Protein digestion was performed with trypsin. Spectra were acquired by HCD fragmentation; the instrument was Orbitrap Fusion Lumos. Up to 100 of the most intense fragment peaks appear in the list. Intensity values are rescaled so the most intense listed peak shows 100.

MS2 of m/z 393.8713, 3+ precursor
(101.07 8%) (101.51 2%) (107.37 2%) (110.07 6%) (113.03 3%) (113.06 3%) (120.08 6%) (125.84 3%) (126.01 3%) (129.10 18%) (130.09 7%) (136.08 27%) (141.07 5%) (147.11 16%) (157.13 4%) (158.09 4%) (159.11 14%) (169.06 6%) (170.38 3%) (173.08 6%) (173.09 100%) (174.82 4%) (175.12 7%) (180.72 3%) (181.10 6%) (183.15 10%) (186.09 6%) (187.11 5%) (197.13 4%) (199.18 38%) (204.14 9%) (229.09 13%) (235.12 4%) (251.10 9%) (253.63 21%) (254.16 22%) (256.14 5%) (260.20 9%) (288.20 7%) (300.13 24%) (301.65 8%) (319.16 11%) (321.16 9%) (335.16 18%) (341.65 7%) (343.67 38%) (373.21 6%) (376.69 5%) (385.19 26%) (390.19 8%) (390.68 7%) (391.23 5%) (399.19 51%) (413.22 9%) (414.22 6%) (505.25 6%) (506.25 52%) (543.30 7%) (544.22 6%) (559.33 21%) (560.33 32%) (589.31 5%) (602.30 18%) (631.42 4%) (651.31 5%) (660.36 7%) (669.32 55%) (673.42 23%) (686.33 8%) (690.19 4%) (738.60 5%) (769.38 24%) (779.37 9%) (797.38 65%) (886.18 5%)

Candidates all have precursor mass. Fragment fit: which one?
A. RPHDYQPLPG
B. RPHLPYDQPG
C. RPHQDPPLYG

A. Tally of matched b and y ions: 9 for A, 3 for B and 2 for C.

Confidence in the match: firm, 99%
Explained peaks: 173.09 = y2 +PG; 254.16 = b2 +RP; 391.23 = b3 +H; 506.25 = b4 +D; 253.63 = b4 2+; 669.32 = b5 +Y; 335.16 = b5 2+; 797.38 = b6 +Q; 399.19 = b6 2+; 373.21 = b3-H2O; 187.11 = b3-H2O 2+; 779.37 = b6-H2O; 390.19 = b6-H2O 2+; 390.68 = b6-NH3 2+; 769.38 = a6; 235.12 = PH internal; 544.22 = HDYQ internal; 101.07 = imm(Q); 110.07 = imm(H); 136.08 = imm(Y)